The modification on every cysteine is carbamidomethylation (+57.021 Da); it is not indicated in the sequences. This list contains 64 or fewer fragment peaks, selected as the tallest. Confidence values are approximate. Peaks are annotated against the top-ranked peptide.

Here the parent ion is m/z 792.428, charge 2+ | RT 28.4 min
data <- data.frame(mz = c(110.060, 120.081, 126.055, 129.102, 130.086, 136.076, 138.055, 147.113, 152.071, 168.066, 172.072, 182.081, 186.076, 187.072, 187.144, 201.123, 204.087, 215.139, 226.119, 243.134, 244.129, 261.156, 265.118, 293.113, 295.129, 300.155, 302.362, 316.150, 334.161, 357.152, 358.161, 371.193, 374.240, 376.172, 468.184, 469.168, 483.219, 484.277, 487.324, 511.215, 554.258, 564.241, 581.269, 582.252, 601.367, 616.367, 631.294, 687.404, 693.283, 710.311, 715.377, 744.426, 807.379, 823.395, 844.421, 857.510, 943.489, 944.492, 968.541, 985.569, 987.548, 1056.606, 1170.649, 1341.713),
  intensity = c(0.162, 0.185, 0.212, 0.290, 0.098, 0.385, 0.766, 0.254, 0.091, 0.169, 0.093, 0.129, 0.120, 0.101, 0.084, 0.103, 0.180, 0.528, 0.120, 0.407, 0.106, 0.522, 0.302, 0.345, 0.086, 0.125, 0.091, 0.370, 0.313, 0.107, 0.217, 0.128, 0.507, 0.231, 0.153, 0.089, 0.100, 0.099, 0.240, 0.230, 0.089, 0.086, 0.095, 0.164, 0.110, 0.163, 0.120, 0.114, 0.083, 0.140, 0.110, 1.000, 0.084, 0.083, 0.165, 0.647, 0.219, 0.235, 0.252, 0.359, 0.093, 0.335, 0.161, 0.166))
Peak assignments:
m/z 147.11: y(1)
m/z 261.16: y(2)
m/z 374.24: y(3)
m/z 487.32: y(4)
m/z 616.37: y(5)
m/z 687.40: y(6)
m/z 744.43: y(7)
m/z 857.51: y(8)
m/z 985.57: y(9)
m/z 1056.61: y(10)
m/z 1170.65: y(11)
m/z 1341.71: y(13)
m/z 243.13: b(2)
m/z 300.16: b(3)
m/z 129.10: y(1)-H2O
m/z 130.09: y(1)-NH3
m/z 244.13: y(2)-NH3
m/z 968.54: y(9)-NH3
m/z 484.28: y(9)-H2O++
m/z 511.22: b(5)-NH3
m/z 581.27: b(6)-H2O
m/z 582.25: b(6)-NH3
m/z 710.31: b(7)-NH3
m/z 823.40: b(8)-NH3
m/z 215.14: a(2)
m/z 172.07: internal GN
m/z 187.07: internal EG
m/z 357.15: internal GNNA
m/z 371.19: internal LGAE
Candidate peptides: {"LEGNNAQLGAEILNK": "very high"}
Modifications: none
Formula: C67H114N20O24
Theoretical neutral mass: 1582.8315 Da
Bonds covered: 13 of 14
Source protein: Succinate--CoA ligase [ADP-forming] subunit beta (sucC, Q5X7K6)
Location: 349-363
Observed mass: 1582.841 Da

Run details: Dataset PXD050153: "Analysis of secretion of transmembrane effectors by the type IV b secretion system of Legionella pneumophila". Material from Legionella pneumophila was analysed. Enzyme used for proteolysis: trypsin. Recorded with HCD fragmentation (instrument: Q Exactive).